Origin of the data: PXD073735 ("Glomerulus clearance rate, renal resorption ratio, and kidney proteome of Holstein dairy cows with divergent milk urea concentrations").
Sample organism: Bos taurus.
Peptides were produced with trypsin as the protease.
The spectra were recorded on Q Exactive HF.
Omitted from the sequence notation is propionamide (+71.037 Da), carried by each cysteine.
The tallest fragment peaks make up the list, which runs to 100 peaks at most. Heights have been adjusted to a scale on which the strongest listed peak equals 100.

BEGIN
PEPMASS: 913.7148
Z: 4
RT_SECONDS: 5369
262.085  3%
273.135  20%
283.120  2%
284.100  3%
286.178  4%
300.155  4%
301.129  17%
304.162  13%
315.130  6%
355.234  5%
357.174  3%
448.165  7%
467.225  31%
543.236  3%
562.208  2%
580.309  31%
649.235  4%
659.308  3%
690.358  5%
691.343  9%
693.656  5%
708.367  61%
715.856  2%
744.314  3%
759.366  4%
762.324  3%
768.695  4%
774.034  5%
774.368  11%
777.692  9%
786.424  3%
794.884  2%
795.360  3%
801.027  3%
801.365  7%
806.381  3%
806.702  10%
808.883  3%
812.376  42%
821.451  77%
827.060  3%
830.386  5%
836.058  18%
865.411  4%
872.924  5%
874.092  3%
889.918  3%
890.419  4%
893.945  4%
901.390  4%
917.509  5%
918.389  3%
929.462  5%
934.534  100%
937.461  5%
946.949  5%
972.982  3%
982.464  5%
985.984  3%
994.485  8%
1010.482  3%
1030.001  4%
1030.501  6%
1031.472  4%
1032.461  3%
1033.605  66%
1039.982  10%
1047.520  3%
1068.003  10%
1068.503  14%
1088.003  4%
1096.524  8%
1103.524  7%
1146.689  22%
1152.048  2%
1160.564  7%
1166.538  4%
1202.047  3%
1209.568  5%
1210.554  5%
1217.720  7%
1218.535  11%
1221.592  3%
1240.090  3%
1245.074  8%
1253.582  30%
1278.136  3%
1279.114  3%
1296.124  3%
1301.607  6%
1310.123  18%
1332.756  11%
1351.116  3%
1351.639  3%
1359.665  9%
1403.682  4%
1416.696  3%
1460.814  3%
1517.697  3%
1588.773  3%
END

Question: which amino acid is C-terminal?
Arginine (R).

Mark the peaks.
internal M[Oxidation]N	262.085
a2	273.135
b2-H2O	283.120
b2-NH3	284.100
internal ADL	300.155
b2	301.129
y2	304.162
internal QDA	315.130
internal ILQ	355.234
internal DLQ	357.174
b3	448.165
y3	467.225
b4	562.208
y4	580.309
b5	649.235
y5-H2O	690.358
y5-NH3	691.343
b18+++	693.656
y5	708.367
b6-H2O	744.314
b6	762.324
b20+++	774.034
b20+++ 13C	774.368
b21+++	812.376
y6	821.451
b22+++	836.058
b15++	865.411
b8-NH3	901.390
y7-NH3	917.509
y7	934.534
b16++	946.949
b17++	982.464
b18-NH3++	1031.472
b9	1032.461
y8	1033.605
b18++	1039.982
b19-NH3++	1088.003
b19++	1096.524
y9	1146.689
b20-NH3++	1152.048
y10	1217.720
b22-NH3++	1245.074
b22++	1253.582
b23-NH3++	1301.607
b23++	1310.123
y11	1332.756
b24++	1359.665
y12	1460.814

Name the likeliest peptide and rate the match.
NWM[Oxidation]NSLGVNPHVNHLYADLQDALVILQLYER, secure

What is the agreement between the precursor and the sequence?
Using the theoretical m/z of 913.7149, one obtains an error of -0.1 ppm.

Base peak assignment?
m/z 934.534 is due to y7, that is, the last 7 residues (ILQLYER), charge 1+.

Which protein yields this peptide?
Plastin-3 (PLS3, A7E3Q8), residues 405 to 435.

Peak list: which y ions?
y2, y3, y4, y5, y6, y7, y8, y9, y10, y11 and y12.